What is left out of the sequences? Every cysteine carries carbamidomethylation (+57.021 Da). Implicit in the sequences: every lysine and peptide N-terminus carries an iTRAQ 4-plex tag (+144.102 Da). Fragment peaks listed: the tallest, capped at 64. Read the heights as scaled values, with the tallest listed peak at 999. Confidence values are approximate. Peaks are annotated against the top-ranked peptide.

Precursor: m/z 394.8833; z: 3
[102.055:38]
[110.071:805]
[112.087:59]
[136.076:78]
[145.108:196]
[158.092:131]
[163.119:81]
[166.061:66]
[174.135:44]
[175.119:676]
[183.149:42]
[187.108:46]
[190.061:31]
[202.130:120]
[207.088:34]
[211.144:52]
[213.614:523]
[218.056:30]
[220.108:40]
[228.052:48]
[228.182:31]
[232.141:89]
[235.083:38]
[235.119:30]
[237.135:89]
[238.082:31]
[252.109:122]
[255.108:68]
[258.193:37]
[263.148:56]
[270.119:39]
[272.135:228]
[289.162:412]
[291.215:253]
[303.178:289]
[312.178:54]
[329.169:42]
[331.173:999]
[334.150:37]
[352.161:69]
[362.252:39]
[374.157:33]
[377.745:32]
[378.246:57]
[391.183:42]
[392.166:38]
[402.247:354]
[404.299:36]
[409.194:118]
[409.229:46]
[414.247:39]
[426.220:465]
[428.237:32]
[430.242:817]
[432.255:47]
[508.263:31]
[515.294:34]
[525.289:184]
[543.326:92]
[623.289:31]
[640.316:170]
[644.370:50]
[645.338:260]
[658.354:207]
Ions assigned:
| m/z | ion |
|---|---|
| 331.173 | b2 |
| 430.242 | b3 |
| 110.071 | H immonium |
| 175.119 | y1 |
| 213.614 | y3²⁺ |
| 426.220 | y3 |
| 289.162 | y2 |
| 402.247 | a3 |
| 303.178 | a2 |
| 272.135 | y2-NH3 |
| 658.354 | b5 |
| 145.108 | intact tag |
| 525.289 | y4 |
| 640.316 | y5 |
| 158.092 | y1-NH3 |
| 252.109 | int. HN |
| 202.130 | b1 |
| 409.194 | y3-NH3 |
| 543.326 | b4 |
| 237.135 | int. VH |
| 352.161 | int. DVH |
| 112.087 | R-NH3 immonium |
| 263.148 | y4²⁺ |
| 174.135 | a1 |
| 102.055 | E immonium |
| 508.263 | y4-NH3 |
| 623.289 | y5-NH3 |
Top candidate: GEVIDVHNR (prob. 99%)
Chemical formula: C47[13C]3H83N16[15N]O16
Calculated mass: 1181.6275 Da
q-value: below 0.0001
Observed mass: 1181.628 Da
Order not shown by the fragments: none

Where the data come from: Material from Mus musculus was analysed. Experimental condition: material: sperm; itraq mix: Cmtm4 knockout and wild type. Protease: trypsin. These spectra were measured on Q Exactive.